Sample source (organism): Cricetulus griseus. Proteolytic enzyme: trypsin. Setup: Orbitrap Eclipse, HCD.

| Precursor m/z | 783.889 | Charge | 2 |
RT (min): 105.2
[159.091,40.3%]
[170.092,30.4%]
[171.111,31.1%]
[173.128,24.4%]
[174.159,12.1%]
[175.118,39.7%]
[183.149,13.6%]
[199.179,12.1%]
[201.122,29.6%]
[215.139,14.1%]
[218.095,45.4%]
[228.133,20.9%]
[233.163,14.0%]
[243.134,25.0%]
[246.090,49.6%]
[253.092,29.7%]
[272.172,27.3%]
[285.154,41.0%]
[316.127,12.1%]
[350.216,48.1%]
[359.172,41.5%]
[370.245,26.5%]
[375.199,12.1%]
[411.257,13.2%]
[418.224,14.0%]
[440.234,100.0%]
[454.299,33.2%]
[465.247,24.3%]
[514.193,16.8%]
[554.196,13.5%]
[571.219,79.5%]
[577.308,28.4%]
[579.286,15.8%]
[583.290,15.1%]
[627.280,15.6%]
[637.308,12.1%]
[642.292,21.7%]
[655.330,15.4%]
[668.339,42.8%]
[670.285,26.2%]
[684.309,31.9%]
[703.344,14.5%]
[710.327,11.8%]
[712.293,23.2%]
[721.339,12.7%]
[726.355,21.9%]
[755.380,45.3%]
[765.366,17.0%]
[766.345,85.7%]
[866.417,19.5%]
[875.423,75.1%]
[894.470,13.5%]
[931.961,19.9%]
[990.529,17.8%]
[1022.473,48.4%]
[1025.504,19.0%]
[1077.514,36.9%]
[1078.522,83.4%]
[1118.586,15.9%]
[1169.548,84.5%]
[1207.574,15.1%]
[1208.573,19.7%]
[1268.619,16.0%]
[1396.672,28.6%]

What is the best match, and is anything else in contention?
GIGGIFFDDLNSPSK (prob. 0.99)

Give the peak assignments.
b2 (171.111) | b3 (228.133) | b4 (285.154) | int. GGIF (375.199) | y4 (418.224) | int. GIFF (465.247) | y14^2 (755.380) | y8 (875.423) | y9 (1022.473) | y10 (1169.548) | y13 (1396.672)

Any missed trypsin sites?
Zero.

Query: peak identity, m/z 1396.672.
For m/z 1396.672, the assignment is y13: the last 13 residues (GGIFFDDLNSPSK), charge 1+.

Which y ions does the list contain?
y4, y8, y9, y10, y13 and y14.